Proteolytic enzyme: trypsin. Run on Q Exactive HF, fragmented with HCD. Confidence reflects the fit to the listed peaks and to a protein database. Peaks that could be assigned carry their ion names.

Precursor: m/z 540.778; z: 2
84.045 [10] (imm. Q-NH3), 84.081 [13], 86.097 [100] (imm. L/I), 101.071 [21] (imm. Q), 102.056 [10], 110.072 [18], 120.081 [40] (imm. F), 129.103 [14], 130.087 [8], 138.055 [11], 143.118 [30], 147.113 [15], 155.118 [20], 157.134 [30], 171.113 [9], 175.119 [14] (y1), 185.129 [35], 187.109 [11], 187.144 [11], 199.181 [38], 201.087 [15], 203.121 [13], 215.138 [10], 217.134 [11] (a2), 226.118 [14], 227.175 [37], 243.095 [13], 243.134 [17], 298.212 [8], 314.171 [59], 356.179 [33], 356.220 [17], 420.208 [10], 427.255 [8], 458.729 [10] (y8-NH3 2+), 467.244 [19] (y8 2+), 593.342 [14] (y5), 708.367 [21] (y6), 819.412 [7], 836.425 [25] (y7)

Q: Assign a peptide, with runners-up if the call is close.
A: FPQDTFLGR
Confidence in the match: very strong, 99%
Other possibilities: none close

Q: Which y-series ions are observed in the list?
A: y1, y5, y6, y7 and y8.

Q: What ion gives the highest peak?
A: For m/z 86.097, the assignment is imm. L/I: the immonium ion of leucine or isoleucine.

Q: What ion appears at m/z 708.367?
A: m/z 708.367: y6, the last 6 residues (DTFLGR), charge 1+.